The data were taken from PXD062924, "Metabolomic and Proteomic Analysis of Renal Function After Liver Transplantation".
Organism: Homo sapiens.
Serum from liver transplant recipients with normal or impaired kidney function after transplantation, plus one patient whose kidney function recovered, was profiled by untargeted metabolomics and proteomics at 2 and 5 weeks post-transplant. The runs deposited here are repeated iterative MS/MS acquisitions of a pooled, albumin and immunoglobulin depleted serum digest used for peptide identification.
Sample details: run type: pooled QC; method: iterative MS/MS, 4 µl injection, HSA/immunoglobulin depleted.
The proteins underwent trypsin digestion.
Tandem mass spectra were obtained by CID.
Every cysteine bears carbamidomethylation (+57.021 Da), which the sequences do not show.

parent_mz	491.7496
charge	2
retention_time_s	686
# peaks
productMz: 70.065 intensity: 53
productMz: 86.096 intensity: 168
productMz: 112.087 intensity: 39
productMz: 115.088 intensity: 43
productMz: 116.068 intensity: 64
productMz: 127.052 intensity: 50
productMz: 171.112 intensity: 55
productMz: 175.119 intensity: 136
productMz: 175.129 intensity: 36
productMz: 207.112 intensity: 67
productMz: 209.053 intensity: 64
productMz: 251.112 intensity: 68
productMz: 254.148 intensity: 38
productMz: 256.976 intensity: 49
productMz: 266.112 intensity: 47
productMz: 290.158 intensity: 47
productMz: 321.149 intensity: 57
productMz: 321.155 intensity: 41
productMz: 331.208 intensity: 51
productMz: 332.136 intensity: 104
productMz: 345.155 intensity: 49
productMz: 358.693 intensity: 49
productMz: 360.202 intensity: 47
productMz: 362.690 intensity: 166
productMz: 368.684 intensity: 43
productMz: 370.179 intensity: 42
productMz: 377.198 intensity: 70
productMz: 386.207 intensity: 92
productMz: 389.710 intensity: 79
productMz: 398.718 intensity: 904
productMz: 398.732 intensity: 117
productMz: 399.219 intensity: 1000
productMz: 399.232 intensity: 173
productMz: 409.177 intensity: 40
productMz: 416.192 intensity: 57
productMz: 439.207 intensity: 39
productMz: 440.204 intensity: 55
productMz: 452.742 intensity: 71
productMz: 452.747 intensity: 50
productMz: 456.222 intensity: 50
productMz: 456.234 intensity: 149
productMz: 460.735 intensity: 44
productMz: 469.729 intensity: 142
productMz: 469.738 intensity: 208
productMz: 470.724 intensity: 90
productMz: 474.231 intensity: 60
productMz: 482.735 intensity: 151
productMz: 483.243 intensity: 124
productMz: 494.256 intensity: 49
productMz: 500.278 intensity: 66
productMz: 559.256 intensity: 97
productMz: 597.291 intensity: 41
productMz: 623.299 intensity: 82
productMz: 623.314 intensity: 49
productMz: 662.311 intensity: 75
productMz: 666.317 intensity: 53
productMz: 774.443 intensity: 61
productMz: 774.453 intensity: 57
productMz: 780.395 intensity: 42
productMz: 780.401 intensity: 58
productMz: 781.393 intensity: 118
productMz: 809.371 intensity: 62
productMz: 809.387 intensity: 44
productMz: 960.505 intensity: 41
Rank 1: ADLSGITGAR plus a sodium ion in place of a proton (+21.982 Da), site not determined [very low, 30%]
Neutral mass: 981.485 Da
Interpreted peaks: 86.096: L/I immonium, 112.087: R-NH3 immonium, 175.119: y1+, 209.053: b2+, 386.207: y4-H2O+, 409.177: b4+, 456.234: y9++, 482.735: p-H2O++, 483.243: p-NH3++, 500.278: y5-NH3+, 662.311: b7-H2O+, 774.443: y8+